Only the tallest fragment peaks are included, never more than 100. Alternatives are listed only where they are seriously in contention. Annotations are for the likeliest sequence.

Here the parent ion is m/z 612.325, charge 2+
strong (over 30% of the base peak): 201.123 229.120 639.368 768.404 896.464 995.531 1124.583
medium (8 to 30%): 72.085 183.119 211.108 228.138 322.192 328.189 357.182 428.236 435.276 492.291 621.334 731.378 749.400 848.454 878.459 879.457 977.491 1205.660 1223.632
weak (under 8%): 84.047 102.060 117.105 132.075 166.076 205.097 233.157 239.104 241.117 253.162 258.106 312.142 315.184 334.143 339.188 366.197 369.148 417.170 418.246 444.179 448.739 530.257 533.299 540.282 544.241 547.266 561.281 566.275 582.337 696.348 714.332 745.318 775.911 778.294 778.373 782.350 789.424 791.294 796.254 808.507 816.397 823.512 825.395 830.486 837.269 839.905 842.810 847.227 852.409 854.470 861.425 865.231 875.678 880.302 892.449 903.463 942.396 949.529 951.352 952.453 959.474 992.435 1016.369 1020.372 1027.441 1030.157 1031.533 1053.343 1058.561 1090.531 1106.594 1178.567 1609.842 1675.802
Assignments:
m/z 322.192: y2 +RF
m/z 435.276: y3 +L
m/z 582.337: y4 +F
m/z 639.368: y5 +G
m/z 768.404: y6 +E
m/z 896.464: y7 +Q
m/z 448.739: y7^2+
m/z 995.531: y8 +V
m/z 1124.583: y9 +E
m/z 229.120: b2 +VE
m/z 328.189: b3 +V
m/z 1058.561: b9
m/z 418.246: y3-NH3
m/z 878.459: y7-H2O
m/z 879.457: y7-NH3
m/z 211.108: b2-H2O
m/z 201.123: a2
m/z 205.097: int. GF
m/z 228.138: int. VQ
m/z 334.143: int. EGF
m/z 357.182: int. EVQ
Suggested sequence: VEVQEGFLRF - firm
Modified residues: none
Calculated monoisotopic mass: 1222.6346 Da
Explained intensity: 64%
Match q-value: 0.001
From protein: Activating signal cointegrator 1 complex subunit 1 (ASCC1, Q8N9N2)
Protein positions: 172-181
Species: Homo sapiens
Observed mass: 1222.635 Da

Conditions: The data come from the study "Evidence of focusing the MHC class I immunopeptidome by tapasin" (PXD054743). Taxonomy: Homo sapiens. The study asks whether the peptide-editing chaperone tapasin focuses the MHC class I peptide repertoire toward high-affinity ligands. MHC class I peptides were eluted from 721.220 cells engineered to express tapasin and one of three closely related allomorphs: HLA-B*44:02 (tapasin dependent), HLA-B*44:05 (tapasin independent) or HLA-B*44:05 W147A (tapasin dependent). The peptides of each line were fractionated into pools and analysed by mass spectrometry. Experimental condition: strain: LCL 721.220; material: B-lymphoblast cell line; genotype: HLA-B*44:05 W147A mutant with tapasin; extract: MHC class I immunoaffinity purified peptides, acid eluted; fraction: 1. Protease digestion: not performed. Data acquired on TripleTOF 5600.